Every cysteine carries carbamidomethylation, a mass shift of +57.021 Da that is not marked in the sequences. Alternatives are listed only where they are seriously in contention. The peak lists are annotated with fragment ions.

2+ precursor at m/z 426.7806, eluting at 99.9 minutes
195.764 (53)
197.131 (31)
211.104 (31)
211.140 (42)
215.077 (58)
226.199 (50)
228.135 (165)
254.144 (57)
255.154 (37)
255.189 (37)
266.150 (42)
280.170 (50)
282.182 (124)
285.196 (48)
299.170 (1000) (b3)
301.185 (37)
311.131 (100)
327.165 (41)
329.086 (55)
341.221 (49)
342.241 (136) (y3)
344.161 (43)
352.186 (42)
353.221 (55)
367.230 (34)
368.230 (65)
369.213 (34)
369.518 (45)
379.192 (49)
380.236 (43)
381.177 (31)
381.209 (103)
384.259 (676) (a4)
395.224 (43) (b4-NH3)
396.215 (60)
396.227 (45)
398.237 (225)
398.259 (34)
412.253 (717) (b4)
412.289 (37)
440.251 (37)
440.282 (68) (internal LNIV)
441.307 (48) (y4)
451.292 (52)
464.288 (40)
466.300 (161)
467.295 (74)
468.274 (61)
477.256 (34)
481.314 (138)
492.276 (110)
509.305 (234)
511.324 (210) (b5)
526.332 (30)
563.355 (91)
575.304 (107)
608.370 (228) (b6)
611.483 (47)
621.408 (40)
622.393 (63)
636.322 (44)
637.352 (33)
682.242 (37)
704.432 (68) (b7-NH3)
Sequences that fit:
1. ALNIVPIL | 98%
Modifications: none | Molecular formula: C41H73N9O10 | Calculated monoisotopic mass: 851.5480 Da | Precursor error: -1.6 ppm | Intensity explained: 48% | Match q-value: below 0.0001 | Protein match: V-type proton ATPase subunit d (vma6, O13753) | Organism: Schizosaccharomyces pombe

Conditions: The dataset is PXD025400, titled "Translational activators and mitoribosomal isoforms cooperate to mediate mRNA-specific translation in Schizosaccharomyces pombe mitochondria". The sample is from Schizosaccharomyces pombe 927. Conditions of this sample: material: mitochondria; extract: anti-cMyc immunoprecipitate. enzyme=trypsin. The instrument used was timsTOF Pro.